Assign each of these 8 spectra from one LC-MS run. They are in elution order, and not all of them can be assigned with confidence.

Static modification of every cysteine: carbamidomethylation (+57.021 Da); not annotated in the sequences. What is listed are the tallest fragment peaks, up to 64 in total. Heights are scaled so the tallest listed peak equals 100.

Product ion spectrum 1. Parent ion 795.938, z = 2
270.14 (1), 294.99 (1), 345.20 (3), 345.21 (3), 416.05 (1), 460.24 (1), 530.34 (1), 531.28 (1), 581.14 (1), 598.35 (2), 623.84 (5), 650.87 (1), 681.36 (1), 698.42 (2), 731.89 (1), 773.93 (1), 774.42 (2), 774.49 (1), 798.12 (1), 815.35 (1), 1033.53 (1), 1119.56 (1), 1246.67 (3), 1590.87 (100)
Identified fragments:
345.21  y3 +PTK
530.34  y5 +GK
698.42  y7 +PA
531.28  b11++
1246.67  b13 +GK
623.84  b13++
1590.87  precursor
Candidate sequences:
1) TSGGRHPVTPAGKPTK, probability 0.60

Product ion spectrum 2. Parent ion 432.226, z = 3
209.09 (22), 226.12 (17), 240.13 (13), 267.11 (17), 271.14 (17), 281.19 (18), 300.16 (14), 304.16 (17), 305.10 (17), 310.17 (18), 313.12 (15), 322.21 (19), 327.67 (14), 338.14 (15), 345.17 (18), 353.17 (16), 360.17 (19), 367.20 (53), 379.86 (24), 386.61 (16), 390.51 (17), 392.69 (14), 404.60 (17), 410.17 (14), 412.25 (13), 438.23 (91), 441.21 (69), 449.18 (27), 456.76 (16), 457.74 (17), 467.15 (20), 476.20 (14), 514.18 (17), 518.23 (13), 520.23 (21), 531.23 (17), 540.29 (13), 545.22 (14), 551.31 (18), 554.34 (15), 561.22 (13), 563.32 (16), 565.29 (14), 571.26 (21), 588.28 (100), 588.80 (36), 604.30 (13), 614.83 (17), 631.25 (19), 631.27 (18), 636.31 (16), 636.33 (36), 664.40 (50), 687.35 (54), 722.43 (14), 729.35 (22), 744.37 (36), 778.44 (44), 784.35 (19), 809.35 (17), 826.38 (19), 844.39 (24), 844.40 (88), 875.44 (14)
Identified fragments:
310.17  y2 +YK
367.20  y3 +G
438.23  y4 +A
664.40  y6 +LL
778.44  y7 +N
631.27  b6
588.80  y11-NH3++
300.16  int(GKN)
412.25  int(NLLA)
Candidate sequences:
1) TDDGKNLLAGYK, probability 0.99
Share of listed intensity explained: 22%; Cleavages seen: 5 of 11; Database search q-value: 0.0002; Order not fixed by the main ion series: T1-K5, Y11-K12

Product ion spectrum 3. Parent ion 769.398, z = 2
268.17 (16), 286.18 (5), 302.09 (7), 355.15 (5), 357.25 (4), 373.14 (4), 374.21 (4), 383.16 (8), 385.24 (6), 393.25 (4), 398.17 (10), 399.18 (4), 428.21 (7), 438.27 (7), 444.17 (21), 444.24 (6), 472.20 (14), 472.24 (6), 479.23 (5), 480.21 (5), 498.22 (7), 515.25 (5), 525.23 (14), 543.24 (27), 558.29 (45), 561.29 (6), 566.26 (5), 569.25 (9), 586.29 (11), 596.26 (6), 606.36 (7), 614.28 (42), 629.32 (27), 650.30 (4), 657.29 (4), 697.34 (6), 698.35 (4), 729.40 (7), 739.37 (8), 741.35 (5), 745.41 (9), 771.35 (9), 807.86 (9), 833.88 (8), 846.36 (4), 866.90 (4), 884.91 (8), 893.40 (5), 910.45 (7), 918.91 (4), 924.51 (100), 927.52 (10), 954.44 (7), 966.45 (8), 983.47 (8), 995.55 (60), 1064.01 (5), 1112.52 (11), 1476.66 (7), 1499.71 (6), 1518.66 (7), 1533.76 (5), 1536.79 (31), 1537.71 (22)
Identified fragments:
558.29  y6
629.32  y7 +A
924.51  y10 +PVV
995.55  y11 +A
698.35  y15++
444.17  b5
543.24  b6 +V
614.28  b7 +A
525.23  b6-H2O
596.26  b7-H2O
515.25  a6
268.17  int(VAP)
373.14  int(AGED)
Candidate sequences:
1) AAGEDVAPVVAPAAGDK, probability 0.90
Share of listed intensity explained: 49%; Cleavages seen: 6 of 16; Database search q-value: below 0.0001; Order not fixed by the main ion series: G3-D5, P8-V10, P12-K17

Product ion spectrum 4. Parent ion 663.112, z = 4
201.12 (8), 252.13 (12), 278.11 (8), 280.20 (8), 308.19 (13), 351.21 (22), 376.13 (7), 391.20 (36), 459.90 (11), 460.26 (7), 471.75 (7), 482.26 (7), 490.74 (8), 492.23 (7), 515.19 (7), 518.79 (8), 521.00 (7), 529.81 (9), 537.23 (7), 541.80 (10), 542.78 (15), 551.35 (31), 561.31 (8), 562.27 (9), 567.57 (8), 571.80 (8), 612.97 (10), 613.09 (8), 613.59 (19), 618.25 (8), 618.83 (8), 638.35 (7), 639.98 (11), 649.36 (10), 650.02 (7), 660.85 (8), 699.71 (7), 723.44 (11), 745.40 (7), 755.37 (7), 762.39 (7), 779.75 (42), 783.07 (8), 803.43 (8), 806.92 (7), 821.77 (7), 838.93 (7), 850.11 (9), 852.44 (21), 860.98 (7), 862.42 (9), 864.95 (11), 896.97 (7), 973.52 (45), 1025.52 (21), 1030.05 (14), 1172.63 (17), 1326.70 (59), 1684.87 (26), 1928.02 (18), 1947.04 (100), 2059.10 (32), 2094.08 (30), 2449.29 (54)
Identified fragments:
551.35  y5
723.44  y7 +AT
660.85  y13++
973.52  y18++
649.36  y18+++
2059.10  y19 +L
1030.05  y19++
2449.29  y22 +INY
850.11  y23+++ +V
201.12  b2 +TV
1928.02  y18-H2O
308.19  int(PPI)
391.20  int(INY)
Candidate sequences:
1) TVINYLPEKDRPAGEKDATPPIPK, probability 0.90
Share of listed intensity explained: 29%; Cleavages seen: 7 of 23; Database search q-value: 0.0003; Order not fixed by the main ion series: I3-Y5, P7-R11, P12-D17, A18-T19, P20-K24

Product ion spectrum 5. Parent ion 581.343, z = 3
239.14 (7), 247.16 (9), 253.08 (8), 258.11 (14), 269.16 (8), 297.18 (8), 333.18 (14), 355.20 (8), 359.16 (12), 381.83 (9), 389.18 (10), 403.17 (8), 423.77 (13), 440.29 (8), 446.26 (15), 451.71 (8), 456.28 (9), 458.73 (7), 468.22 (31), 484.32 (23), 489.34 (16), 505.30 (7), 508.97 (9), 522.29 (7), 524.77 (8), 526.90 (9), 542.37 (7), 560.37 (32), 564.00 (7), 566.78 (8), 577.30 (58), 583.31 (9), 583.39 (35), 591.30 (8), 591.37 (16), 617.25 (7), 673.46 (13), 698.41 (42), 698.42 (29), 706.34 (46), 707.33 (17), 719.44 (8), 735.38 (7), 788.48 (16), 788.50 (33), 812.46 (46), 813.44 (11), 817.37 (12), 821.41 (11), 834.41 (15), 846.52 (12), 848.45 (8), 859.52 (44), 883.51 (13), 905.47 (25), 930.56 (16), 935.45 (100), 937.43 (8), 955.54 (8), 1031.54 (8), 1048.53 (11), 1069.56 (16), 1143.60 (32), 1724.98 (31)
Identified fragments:
489.34  y4
560.37  y5 +A
673.46  y6 +L
788.50  y7 +D
859.52  y8 +A
930.56  y9 +A
484.32  b4
583.39  b5 +V
698.42  b6 +D
812.46  b7 +N
883.51  b8 +A
1069.56  b10 +AD
542.37  y5-H2O
583.31  b11-NH3++
258.11  int(AAD)
Candidate sequences:
1) RILTVDNAADLATLKK, probability 0.99
Share of listed intensity explained: 31%; Cleavages seen: 9 of 15; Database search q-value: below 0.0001; Order not fixed by the main ion series: R1-T4, T13-K16
Another precursor seems to contribute: LITQEMLDAK (2+), giving y3 333.18, y4 446.26, y5 577.30, y6 706.34, y8 935.45, y9 1048.53

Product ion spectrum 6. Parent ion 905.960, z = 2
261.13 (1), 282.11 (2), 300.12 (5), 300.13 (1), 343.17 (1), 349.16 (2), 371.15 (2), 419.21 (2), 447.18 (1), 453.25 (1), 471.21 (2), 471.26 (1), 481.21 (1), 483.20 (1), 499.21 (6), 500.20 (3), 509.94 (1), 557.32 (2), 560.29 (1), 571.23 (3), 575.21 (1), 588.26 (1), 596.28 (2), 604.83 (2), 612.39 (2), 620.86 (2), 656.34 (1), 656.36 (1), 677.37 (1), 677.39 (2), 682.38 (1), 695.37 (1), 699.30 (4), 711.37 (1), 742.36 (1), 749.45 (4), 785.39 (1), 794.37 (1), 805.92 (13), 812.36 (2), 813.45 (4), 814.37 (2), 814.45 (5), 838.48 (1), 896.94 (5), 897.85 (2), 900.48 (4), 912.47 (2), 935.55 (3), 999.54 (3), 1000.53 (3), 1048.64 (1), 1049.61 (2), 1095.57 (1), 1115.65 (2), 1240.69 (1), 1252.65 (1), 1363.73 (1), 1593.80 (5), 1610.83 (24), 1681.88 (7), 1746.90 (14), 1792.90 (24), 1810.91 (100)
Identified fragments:
813.45  y6
900.48  y7 +S
999.54  y8 +V
1240.69  y10 +QI
656.36  y11++ +A
1610.83  y14 +PSD
805.92  y14++
1681.88  y15 +A
500.20  b5
571.23  b6 +A
699.30  b7 +Q
812.36  b8 +I
749.45  y6-CH4SO
1593.80  y14-NH3
794.37  b8-H2O
896.94  precursor-H2O++
1810.91  precursor
282.11  int(PSD-H2O)
300.12  int(PSD)
Candidate sequences:
1) EAPSDAQIVSHQLM(ox)LR, probability 0.99
Share of listed intensity explained: 64%; Cleavages seen: 8 of 15; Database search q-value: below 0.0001; Order not fixed by the main ion series: P3-D5, H11-R16

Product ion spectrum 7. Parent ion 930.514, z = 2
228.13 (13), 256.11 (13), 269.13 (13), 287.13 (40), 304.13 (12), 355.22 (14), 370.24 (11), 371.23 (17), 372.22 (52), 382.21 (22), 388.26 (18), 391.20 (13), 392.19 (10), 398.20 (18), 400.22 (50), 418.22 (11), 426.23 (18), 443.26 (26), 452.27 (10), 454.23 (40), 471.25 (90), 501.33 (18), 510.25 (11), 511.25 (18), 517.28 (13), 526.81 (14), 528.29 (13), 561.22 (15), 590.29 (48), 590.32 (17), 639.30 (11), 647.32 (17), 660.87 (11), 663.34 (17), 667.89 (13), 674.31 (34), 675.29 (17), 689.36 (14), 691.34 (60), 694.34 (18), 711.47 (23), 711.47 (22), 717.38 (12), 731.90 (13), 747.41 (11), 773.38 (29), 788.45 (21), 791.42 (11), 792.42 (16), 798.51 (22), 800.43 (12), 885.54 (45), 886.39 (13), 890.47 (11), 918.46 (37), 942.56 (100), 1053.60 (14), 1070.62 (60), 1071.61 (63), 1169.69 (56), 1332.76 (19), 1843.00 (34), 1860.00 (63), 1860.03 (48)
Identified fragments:
388.26  y3 +QIK
501.33  y4 +L
711.47  y6 +PL
798.51  y7 +S
885.54  y8 +S
942.56  y9 +G
1070.62  y10 +Q
1169.69  y11 +V
1332.76  y12 +Y
287.13  b3 +TAN
400.22  b4 +I
471.25  b5 +A
691.34  b7 +GY
918.46  b9 +VQ
370.24  y3-H2O
371.23  y3-NH3
1053.60  y10-NH3
526.81  y10-H2O++
382.21  b4-H2O
454.23  b5-NH3
511.25  b6-NH3
674.31  b7-NH3
773.38  b8-NH3
372.22  a4
443.26  a5
663.34  a7
890.47  a9
1860.03  precursor
391.20  int(YVQ)
Candidate sequences:
1) TANIAGYVQGSSPLLQIK, probability 0.99
Share of listed intensity explained: 61%; Cleavages seen: 12 of 17; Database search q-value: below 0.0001; Order not fixed by the main ion series: T1-N3, P13-L14, Q16-K18

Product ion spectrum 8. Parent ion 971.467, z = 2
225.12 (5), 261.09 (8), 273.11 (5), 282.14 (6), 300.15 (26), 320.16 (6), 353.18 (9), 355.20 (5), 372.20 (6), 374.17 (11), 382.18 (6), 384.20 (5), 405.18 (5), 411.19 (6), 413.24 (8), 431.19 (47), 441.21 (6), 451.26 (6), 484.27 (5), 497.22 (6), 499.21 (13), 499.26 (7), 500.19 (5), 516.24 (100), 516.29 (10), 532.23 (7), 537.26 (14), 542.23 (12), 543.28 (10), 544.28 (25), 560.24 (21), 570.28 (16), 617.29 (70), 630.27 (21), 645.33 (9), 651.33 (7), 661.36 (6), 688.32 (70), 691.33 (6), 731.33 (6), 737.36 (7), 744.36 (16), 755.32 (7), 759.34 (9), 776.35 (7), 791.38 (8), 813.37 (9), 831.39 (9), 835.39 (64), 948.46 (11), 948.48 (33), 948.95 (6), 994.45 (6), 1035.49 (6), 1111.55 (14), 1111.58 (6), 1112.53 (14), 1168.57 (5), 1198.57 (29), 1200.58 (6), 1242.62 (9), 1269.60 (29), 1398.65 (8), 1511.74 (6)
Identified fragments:
516.24  y4
617.29  y5 +T
688.32  y6 +A
835.39  y7 +F
948.48  y8 +L
1111.55  y9 +Y
1198.57  y10 +S
1269.60  y11 +A
1398.65  y12 +E
1511.74  y13 +I
300.15  b3 +GLE
431.19  b4 +M
544.28  b5 +I
744.36  b7 +EA
831.39  b8 +S
994.45  b9 +Y
499.21  y4-NH3
282.14  b3-H2O
813.37  b8-H2O
516.29  a5
261.09  int(EM)
320.16  int(FAT)
374.17  int(LEM)
Candidate sequences:
1) GLEMIEASYLFATPEDR, probability 0.99
Share of listed intensity explained: 65%; Cleavages seen: 11 of 16; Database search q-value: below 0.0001; Order not fixed by the main ion series: G1-E3, P14-R17

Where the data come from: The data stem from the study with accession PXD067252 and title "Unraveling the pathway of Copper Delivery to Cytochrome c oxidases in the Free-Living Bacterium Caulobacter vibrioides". The sample was prepared from Caulobacter vibrioides NA1000. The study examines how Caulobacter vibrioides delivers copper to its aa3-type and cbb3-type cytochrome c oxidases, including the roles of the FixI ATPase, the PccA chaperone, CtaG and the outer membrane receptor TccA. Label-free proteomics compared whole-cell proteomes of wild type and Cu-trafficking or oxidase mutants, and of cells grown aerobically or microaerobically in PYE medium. Experimental condition: strain: NA1000; material: whole cells. Digestion: trypsin. Analysis was carried out on timsTOF Pro.